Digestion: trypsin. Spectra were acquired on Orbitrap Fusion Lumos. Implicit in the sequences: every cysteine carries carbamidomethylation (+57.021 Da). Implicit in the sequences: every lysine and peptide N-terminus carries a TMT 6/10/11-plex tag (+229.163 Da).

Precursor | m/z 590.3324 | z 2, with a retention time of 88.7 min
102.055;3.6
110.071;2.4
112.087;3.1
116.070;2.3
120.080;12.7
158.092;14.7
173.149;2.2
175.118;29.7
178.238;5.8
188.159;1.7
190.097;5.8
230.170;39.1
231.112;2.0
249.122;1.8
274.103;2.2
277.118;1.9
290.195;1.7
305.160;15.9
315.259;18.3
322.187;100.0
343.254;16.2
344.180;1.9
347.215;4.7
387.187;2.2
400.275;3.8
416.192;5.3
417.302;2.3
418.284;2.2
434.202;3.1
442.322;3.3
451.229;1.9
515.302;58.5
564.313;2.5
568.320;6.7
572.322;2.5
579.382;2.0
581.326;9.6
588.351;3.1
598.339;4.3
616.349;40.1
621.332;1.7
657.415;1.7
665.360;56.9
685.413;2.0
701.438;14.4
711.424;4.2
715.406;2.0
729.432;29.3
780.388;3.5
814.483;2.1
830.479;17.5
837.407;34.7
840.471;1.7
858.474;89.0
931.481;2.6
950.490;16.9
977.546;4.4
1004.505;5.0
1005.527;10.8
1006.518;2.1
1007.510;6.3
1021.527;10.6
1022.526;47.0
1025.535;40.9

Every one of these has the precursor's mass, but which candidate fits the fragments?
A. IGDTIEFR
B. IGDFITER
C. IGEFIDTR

Candidate A, IGDTIEFR. Series b and y, matched ions: 13 for A, 8 for B and 6 for C.

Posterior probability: 99%
Annotated peaks:
  322.187 y2
  858.474 b6
  515.302 b3
  665.360 y5
  616.349 b4
  230.170 intact tag
  837.407 y7
  175.118 y1
  729.432 b5
  315.259 a1
  830.479 a6
  343.254 b1
  305.160 y2-NH3
  158.092 y1-NH3
  701.438 a5
  120.080 imm(F)
  581.326 p-H2O^2
  598.339 b4-H2O
  711.424 b5-H2O
  400.275 b2
  102.055 imm(E)
  780.388 y6
  434.202 y3-NH3
  588.351 a4
  112.087 imm(R-NH3)
  564.313 y4
  387.187 int GDTI
  274.103 int GDT
  344.180 int TIE
  451.229 y3
  277.118 int EF
  249.122 int EF-CO
  840.471 b6-H2O